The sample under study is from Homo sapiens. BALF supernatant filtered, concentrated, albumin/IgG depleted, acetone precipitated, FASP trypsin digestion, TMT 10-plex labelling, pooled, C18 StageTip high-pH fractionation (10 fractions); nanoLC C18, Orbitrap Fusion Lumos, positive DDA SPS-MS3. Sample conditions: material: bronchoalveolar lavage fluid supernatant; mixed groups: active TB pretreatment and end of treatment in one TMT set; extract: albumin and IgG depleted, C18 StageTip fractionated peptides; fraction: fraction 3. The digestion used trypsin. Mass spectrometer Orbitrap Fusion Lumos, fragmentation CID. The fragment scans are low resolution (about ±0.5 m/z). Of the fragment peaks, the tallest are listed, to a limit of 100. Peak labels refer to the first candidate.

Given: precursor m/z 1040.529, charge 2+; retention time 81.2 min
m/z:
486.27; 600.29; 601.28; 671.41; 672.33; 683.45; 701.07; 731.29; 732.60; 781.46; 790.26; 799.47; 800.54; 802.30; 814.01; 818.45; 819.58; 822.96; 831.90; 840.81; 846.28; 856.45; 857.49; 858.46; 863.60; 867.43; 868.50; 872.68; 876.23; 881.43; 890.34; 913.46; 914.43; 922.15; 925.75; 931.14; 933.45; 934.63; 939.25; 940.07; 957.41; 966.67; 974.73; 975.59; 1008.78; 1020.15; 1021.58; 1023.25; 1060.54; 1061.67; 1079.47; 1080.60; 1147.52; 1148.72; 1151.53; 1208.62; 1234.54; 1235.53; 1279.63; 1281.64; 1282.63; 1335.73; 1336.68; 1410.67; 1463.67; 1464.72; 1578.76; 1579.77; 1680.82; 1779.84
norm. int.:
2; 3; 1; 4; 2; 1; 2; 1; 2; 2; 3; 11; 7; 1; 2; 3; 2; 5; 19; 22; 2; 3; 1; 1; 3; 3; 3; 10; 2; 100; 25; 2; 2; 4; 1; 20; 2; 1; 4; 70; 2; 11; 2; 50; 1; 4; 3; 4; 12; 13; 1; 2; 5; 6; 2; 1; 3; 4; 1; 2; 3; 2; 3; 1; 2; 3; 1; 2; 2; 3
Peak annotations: b2+ = 486.27, b3+ = 600.29, b4+ = 671.41, b5+ = 799.47, b6+ = 856.45, b7+ = 913.46, b8+ = 1060.54, b9+ = 1147.52, b10+ = 1234.54, b11+ = 1335.73, b13+ = 1578.76, b5-H2O+ = 781.46, b3+ isotope = 601.28, b4+ isotope = 672.33, b5+ isotope = 800.54, b6+ isotope = 857.49
Best hit: (+229.16)-QQNAQGGFSSTQDTVVAL (90%)
Modifications: a TMT 6/10/11-plex tag on the N-terminus
Formula: C85[13C]4H143N24[15N]O32
Matched intensity: 12%
Backbone bonds with an ion: 11 of 17
Specificity: one end was not made by the enzyme
Order not shown by the fragments: Q1-Q2, Q12-D13, T14-L18